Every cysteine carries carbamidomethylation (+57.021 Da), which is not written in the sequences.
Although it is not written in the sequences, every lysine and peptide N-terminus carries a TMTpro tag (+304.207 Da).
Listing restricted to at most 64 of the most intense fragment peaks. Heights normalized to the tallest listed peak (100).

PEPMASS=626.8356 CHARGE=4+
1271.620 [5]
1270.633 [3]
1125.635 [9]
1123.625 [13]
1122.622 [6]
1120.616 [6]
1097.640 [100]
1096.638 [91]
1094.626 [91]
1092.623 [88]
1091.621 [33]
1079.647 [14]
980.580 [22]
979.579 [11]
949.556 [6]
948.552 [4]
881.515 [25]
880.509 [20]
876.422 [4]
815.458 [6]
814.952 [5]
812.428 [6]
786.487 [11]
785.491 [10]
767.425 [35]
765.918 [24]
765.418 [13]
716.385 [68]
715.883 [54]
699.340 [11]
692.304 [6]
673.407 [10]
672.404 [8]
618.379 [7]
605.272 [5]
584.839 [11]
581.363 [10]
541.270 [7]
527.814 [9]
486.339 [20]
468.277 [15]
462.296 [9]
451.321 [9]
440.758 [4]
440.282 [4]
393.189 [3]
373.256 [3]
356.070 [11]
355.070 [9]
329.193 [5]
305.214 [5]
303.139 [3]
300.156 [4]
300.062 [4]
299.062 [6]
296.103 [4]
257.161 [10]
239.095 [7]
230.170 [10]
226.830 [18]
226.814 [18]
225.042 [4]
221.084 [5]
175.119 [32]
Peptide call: KGEMNFDVVIASPDAM(+15.99)R (fairly confident)
Elemental formula: C96[13C]14H180N24[15N]4O33S2
Precursor mass error: +2.9 ppm
Explained intensity: 26%
Bond coverage: 10 of 16
Stretches of unproven order: K1-E3, F6-D7, I10-A11, P13-D14, A15-M16
Peak annotations:
- 175.119: y1
- 393.189: y3
- 605.272: y5
- 303.139: y5++
- 692.304: y6
- 876.422: y8
- 462.296: b3++
- 527.814: b4++
- 584.839: b5++
- 715.883: b7++
- 765.418: b8++
- 814.952: b9++
- 329.193: y3-CH4SO
- 541.270: y5-CH4SO
- 699.340: y7-CH4SO
- 812.428: y8-CH4SO
- 305.214: tag ion
- 716.385: b7++ isotope
- 765.918: b8++ isotope
- 815.458: b9++ isotope
Probably co-isolated: YIGELVVR (2+, m/z 626.88): y3 373.256, y4 486.339, b2 581.363, y6 672.404, b4 767.425, y7 785.491, b5 880.509, b6 979.579

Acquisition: The peptides result from digestion with trypsin. Mass spectrometer used: Orbitrap Fusion Lumos.